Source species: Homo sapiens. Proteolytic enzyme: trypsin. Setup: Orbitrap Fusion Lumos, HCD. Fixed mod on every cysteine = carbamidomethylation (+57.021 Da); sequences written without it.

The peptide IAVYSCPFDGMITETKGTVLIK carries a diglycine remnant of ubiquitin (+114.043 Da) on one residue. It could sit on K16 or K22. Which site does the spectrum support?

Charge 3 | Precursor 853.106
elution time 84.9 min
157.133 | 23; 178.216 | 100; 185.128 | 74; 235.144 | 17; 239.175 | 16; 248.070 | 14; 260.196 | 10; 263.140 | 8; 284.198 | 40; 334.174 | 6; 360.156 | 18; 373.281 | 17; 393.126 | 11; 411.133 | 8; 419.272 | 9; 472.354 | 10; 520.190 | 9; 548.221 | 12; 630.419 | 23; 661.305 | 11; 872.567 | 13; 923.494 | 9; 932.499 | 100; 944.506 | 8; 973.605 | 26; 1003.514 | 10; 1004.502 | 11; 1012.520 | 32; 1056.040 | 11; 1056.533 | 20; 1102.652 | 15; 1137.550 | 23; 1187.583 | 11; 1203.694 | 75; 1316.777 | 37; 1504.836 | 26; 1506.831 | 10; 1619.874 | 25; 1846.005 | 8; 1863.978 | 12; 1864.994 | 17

There is a fit between y2 at 260.196, y3 at 373.281 and y6 at 630.419 and K16, and none between y2 at 260.196, y3 at 373.281 and y6 at 630.419 and K22. The site of modification is K16; the peptide is IAVYSCPFDGMITETK[GG]GTVLIK.

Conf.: 99%
Peaks accounted for:
* 157.13 = a2
* 185.13 = b2
* 235.14 = int(VY-CO)
* 248.07 = int(SC)
* 260.20 = y2
* 263.14 = int(VY)
* 284.20 = b3
* 334.17 = int(AVY)
* 360.16 = int(PFD)
* 373.28 = y3
* 393.13 = int(YSC-H2O)
* 411.13 = int(YSC)
* 472.35 = y4
* 520.19 = int(CPFD)
* 548.22 = int(PFDGM)
* 630.42 = y6
* 661.31 = int(PFDGMI)
* 872.57 = y7
* 923.49 = y16-H2O²⁺
* 932.50 = y16²⁺
* 973.61 = y8
* 1003.51 = y17-H2O²⁺
* 1012.52 = y17²⁺
* 1056.04 = y18²⁺
* 1056.53 = y18²⁺ iso1
* 1102.65 = y9
* 1137.55 = y19²⁺
* 1203.69 = y10
* 1316.78 = y11
* 1504.84 = y13
* 1619.87 = y14
* 1846.01 = y16-H2O
* 1863.98 = y16
* 1864.99 = y16 iso1